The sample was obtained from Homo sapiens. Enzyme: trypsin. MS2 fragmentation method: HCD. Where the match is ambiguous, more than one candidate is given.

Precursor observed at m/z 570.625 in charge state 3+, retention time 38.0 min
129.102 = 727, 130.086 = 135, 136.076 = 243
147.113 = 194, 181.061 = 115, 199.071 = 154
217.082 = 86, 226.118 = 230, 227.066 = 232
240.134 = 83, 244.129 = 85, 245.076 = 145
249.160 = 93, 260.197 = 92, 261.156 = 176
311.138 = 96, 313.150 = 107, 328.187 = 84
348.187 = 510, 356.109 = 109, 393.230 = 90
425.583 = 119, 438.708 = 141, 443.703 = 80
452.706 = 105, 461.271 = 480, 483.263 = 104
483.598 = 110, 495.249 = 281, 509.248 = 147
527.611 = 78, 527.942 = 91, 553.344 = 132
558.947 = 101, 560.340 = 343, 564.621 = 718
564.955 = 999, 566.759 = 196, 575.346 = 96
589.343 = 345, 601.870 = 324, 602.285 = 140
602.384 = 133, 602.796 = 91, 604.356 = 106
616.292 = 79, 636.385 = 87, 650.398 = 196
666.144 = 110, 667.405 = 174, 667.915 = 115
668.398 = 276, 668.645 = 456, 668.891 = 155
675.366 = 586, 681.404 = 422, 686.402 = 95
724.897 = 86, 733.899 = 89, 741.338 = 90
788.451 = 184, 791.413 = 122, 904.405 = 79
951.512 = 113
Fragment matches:
147.113 → y1
261.156 → y2
348.187 → y3
461.271 → y4
560.340 → y5
675.366 → y6
788.451 → y7
951.512 → y8
604.356 → y10^2
527.611 → y13^3
245.076 → b2
129.102 → y1-H2O
130.086 → y1-NH3
244.129 → y2-NH3
227.066 → b2-H2O
356.109 → b3-H2O
741.338 → b6-H2O
904.405 → b7-H2O
452.706 → b7-H2O^2
509.248 → b8-H2O^2
566.759 → b9-H2O^2
616.292 → b10-H2O^2
217.082 → a2
564.621 → precursor-H2O^3
328.187 → internal LDV
136.076 → Imm-Y
527.942 → y13^3+i
564.955 → precursor-H2O^3+i
ID: EDEEKKYLDVISNK
Confidence: near certain, 99%
Mods: none
Molecular formula: C74H120N18O28
Monoisotopic mass: 1708.8519 Da
Backbone bonds with an ion: 11 of 13
Source protein: KH domain-containing, RNA-binding, signal transduction-associated protein 2 (KHDRBS2, Q5VWX1)
Residues: 43-56
Measured neutral mass: 1708.853 Da
Order not fixed by the main ion series: none